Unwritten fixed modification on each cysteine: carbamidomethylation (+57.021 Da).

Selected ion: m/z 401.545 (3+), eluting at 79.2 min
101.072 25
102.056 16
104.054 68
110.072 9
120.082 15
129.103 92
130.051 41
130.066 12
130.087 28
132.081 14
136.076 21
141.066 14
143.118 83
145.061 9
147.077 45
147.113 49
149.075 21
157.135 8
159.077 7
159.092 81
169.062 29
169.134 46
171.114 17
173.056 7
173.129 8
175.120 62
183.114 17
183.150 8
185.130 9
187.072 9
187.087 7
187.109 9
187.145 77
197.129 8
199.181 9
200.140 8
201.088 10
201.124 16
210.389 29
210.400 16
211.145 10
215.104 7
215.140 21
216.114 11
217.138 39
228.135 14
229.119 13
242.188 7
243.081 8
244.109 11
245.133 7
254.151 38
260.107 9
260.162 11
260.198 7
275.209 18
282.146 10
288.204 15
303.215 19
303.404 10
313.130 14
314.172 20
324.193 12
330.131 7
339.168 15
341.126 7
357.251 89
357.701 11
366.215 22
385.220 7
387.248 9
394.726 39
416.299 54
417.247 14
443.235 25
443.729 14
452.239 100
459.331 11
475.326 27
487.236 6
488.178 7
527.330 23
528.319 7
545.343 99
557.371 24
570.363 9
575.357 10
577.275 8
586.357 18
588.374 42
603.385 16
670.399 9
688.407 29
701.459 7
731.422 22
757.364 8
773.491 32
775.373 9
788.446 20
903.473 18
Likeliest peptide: EGIDGWEIRK, almost certain
Formula: C53H83N15O17
Calculated mass: 1201.6091 Da
Share of listed intensity explained: 36%
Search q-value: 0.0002
Organism: Drosophila melanogaster
Neutral mass: 1201.613 Da
Peaks accounted for: 102.056: a1; 129.103: y1-H2O; 130.087: y1-NH3; 147.113: y1; 159.077: a2; 159.092: Imm-W; 169.062: b2-H2O; 187.072: b2; 200.140: y3-NH3^2; 282.146: b3-H2O; 303.215: y2; 357.701: y5-NH3^2; 366.215: y5^2; 394.726: y6^2; 416.299: y3; 443.235: y7-H2O^2; 443.729: y7-NH3^2; 452.239: y7^2; 488.178: DGWE internal; 527.330: y4-H2O; 528.319: y4-NH3; 545.343: y4; 731.422: y5; 788.446: y6; 903.473: y7
Another precursor seems to contribute: MQGLGLQSLKK (3+), giving 260.107: b2; 275.209: y2; 475.326: y4; 487.236: b5; 603.385: y5; 773.491: y7

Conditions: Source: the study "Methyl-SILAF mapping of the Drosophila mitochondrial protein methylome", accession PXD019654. The sample was prepared from Drosophila melanogaster. Proteins were subjected to digestion with trypsin. Fragment ions were generated by HCD.